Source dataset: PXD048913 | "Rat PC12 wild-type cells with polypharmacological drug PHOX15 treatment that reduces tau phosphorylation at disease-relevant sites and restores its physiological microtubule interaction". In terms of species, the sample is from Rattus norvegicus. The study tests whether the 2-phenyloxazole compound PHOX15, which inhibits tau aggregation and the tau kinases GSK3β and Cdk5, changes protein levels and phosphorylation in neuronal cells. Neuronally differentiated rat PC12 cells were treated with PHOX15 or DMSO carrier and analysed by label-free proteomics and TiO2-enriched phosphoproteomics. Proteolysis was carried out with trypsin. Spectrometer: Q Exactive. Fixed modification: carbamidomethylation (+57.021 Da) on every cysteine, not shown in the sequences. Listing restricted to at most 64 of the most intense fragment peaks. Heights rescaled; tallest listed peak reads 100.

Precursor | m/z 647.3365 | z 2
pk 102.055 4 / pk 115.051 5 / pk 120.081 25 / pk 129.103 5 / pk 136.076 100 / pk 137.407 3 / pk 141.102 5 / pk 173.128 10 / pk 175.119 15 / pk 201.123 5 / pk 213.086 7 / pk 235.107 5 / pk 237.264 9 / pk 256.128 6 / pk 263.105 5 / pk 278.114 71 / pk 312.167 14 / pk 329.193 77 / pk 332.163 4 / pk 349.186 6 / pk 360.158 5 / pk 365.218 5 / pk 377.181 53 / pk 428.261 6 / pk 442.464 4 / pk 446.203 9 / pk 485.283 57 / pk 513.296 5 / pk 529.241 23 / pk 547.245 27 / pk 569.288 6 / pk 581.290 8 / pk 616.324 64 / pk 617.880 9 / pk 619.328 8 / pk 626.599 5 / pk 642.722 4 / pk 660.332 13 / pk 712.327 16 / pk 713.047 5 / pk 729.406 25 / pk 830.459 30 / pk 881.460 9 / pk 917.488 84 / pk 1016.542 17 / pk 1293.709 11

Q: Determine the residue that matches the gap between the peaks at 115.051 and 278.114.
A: Spacing 163.063 -> tyrosine (Y), residue mass 163.063.

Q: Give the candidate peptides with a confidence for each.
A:
  [+43.0058]-AYVSTLMGVPGR | high

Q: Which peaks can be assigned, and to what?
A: 115.051 (b1), 136.076 (imm(Y)), 175.119 (y1), 278.114 (b2), 312.167 (y3-NH3), 329.193 (y3), 349.186 (a3), 377.181 (b3), 428.261 (y4), 446.203 (b4-H2O), 485.283 (y5), 547.245 (b5-H2O), 616.324 (y6), 660.332 (b6-H2O), 729.406 (y7), 830.459 (y8), 917.488 (y9)

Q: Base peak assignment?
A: m/z 136.076 is imm(Y): the immonium ion of tyrosine.